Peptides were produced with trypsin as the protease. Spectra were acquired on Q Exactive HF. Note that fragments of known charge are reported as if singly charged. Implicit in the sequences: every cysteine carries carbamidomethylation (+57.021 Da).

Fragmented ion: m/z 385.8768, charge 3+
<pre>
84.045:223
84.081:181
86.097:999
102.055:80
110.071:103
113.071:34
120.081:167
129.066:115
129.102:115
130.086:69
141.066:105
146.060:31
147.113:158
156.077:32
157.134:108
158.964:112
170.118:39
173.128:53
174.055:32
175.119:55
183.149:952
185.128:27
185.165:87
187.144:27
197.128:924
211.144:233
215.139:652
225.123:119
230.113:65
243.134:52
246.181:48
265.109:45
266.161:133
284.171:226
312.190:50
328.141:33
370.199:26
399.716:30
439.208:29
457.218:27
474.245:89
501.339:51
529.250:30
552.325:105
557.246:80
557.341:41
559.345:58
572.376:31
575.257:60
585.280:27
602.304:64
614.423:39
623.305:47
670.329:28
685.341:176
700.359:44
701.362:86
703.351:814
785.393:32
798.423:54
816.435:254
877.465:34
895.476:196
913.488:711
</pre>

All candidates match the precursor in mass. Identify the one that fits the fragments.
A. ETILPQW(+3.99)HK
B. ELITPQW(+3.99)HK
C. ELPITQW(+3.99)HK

C fits best. In terms of matched b and y ions, the counts are 4 for A, 6 for B and 8 for C.

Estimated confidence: 0.90
Labelled peaks: 84.045 (immonium E-H2O), 84.081 (immonium K-NH3), 86.097 (immonium L/I), 102.055 (a1), 110.071 (immonium H), 129.102 (y1-H2O), 130.086 (y1-NH3), 147.113 (y1), 183.149 (internal-LP-CO), 211.144 (internal-LP), 215.139 (a2), 225.123 (b2-H2O), 230.113 (internal-TQ), 243.134 (b2), 266.161 (y2-H2O), 284.171 (y2), 312.190 (a3), 328.141 (internal-W(+3.99)H), 399.716 (y6-H2O++), 457.218 (y3-NH3), 474.245 (y3), 557.246 (internal-TQW(+3.99)H), 585.280 (y4-NH3), 602.304 (y4), 685.341 (y5-H2O), 703.351 (y5), 798.423 (y6-H2O), 816.435 (y6), 895.476 (y7-H2O), 913.488 (y7)